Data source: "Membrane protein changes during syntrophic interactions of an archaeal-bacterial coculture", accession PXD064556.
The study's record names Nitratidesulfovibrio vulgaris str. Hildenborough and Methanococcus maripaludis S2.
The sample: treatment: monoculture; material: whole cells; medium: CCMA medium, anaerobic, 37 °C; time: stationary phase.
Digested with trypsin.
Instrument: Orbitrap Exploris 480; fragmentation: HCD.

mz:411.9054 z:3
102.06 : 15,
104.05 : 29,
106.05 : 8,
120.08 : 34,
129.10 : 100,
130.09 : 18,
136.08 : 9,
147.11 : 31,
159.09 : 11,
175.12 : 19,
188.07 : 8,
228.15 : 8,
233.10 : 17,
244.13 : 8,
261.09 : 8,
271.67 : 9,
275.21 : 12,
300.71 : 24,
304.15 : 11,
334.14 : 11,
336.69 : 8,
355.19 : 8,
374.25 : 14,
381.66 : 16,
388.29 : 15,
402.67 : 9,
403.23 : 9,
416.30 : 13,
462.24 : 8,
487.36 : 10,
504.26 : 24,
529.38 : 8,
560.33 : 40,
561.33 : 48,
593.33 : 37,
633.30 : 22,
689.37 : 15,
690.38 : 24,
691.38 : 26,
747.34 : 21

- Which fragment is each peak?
  147.11: y1 +K
275.21: y2 +K
388.29: y3 +I
487.36: y4 +V
228.15: b2 +AR
504.26: b4 +FE
633.30: b5 +E
747.34: b6 +N
129.10: y1-H2O
130.09: y1-NH3
102.06: Imm-E
120.08: Imm-F

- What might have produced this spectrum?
  ARFEENVIKK [confident]

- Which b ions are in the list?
  b2, b4, b5 and b6.

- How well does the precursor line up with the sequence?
  Error in ppm: +5.4 (calculated m/z 411.9032).

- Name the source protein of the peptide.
  Uncharacterized protein (MMP0332, Q6M0D9, Methanococcus maripaludis), residues 168 to 177.